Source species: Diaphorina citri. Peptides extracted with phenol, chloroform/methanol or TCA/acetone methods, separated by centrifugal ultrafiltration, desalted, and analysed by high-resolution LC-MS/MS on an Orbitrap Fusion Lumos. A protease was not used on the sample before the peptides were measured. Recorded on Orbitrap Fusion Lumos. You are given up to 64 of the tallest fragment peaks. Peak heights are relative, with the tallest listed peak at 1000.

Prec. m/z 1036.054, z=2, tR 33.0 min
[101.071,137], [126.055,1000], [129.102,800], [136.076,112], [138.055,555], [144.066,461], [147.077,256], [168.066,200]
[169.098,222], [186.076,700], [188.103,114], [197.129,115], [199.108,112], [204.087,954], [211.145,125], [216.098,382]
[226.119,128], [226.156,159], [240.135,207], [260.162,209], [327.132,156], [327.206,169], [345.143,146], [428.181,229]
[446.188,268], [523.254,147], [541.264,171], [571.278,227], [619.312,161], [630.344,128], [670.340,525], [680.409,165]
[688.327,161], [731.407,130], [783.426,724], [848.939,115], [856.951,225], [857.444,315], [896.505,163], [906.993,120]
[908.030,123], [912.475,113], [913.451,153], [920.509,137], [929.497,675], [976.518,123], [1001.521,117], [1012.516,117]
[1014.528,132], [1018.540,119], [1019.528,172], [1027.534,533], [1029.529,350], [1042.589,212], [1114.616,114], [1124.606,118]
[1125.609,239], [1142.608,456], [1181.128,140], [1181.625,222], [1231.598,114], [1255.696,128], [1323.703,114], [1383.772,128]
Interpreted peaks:
m/z 147.077: y1 +Q
m/z 260.162: y2 +L
m/z 731.407: y6
m/z 929.497: y8 +PT
m/z 1042.589: y9 +L
m/z 1255.696: y11 +NV
m/z 1383.772: y12 +K
m/z 216.098: b2 +NT
m/z 345.143: b3 +E
m/z 446.188: b4 +T
m/z 688.327: b6 +LE
m/z 1029.529: b9 +KNV
m/z 1142.608: b10 +L
m/z 856.951: b15²⁺
m/z 912.475: y8-NH3
m/z 327.132: b3-H2O
m/z 428.181: b4-H2O
m/z 541.264: b5-H2O
m/z 1012.516: b9-NH3
m/z 1124.606: b10-H2O
m/z 1323.703: b12-NH3
m/z 188.103: a2
m/z 1114.616: a10
m/z 1027.534: parent-NH3²⁺
m/z 327.206: internal NVL
m/z 571.278: internal PTKED
m/z 670.340: internal PTKEDV
m/z 101.071: imm Q
Possible identities:
1. NTETLEKNVLPTKEDVLQ: 0.99
PTMs: none; Formula: C89H151N23O33; Matched intensity: 40%; Protein match: Thymosin beta-like (LOC103524327, A0A1S3DTB0); Protein positions: 31-48; Neutral mass: 2070.093 Da; Order taken from the database: N1-T2, L5-E6, N8-V9, P11-T12, K13-D15